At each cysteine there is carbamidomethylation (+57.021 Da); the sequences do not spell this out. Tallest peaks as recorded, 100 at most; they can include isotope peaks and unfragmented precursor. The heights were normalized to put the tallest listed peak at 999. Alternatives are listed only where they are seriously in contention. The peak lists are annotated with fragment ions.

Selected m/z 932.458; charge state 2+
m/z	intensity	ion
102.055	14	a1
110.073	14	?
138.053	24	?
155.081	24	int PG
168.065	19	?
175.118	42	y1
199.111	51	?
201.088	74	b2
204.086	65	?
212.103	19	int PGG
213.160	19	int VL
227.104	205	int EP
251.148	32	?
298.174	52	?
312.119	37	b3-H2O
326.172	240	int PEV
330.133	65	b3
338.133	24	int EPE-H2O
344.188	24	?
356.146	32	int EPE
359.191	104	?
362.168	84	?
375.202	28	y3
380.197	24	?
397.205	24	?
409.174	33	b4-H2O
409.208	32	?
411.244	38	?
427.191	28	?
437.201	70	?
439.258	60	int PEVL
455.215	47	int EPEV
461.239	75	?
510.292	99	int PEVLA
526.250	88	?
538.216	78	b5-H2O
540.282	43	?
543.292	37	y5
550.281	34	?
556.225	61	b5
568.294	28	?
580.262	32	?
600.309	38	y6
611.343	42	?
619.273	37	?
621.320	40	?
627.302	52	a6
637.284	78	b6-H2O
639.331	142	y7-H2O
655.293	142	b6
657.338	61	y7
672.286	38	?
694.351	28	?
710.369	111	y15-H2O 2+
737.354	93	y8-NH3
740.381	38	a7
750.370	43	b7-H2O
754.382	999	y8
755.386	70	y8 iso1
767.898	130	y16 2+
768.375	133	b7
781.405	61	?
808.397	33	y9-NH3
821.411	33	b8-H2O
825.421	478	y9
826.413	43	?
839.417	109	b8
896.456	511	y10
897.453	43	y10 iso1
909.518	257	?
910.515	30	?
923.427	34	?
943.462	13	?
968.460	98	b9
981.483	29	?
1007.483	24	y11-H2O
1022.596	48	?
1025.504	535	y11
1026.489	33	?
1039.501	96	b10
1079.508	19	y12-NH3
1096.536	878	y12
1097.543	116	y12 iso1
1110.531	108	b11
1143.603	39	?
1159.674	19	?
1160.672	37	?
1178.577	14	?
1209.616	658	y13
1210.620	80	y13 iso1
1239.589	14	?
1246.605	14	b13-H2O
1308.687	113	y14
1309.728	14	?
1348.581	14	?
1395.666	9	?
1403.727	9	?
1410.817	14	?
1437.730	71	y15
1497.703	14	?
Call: EAEPEVLAEAAPGGPAAER
Probability: 99%
Molecular formula: C79H126N22O30 | Theoretical neutral mass: 1862.9010 Da | Precursor neutral mass: 1862.901 Da | Order taken from the database: E1-A2, P15-A16, A17-E18

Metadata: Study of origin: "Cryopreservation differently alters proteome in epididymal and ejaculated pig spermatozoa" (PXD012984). This one is from Sus scrofa domesticus. The sample: material: spermatozoa. Digestion of the proteins employed trypsin. MS instrument: TripleTOF 5600.